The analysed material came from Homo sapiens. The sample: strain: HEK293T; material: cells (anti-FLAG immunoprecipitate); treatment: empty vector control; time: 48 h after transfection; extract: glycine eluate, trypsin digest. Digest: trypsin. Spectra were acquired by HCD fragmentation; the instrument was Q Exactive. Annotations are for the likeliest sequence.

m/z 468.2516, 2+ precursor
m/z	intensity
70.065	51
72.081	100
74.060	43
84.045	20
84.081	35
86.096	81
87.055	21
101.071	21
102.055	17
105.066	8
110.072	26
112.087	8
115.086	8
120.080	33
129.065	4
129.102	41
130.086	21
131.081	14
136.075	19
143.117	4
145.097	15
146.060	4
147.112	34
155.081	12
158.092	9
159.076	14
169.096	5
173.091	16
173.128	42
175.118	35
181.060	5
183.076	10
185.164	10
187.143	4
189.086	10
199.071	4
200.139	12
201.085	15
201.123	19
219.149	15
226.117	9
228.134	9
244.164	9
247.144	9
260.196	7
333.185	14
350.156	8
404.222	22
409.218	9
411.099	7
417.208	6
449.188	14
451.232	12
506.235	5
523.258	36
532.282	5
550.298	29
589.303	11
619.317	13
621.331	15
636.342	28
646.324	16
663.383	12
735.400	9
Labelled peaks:
mz,ion
175.118,y1 +R
409.218,y3 +AY
523.258,y4 +N
636.342,y5 +L
735.400,y6 +V
201.085,b2 +EA
158.092,y1-17
506.235,y4-17
619.317,y5-17
183.076,b2-18
102.055,a1
173.091,a2
72.081,immonium V
84.045,immonium E-18
86.096,immonium L/I
87.055,immonium N
112.087,immonium R-17
136.075,immonium Y
Peptide call: EAVLNAYR (strong)
Monoisotopic mass: 934.4872 Da
Precursor error: +1.5 ppm
Matched intensity: 38%
Measured neutral mass: 934.489 Da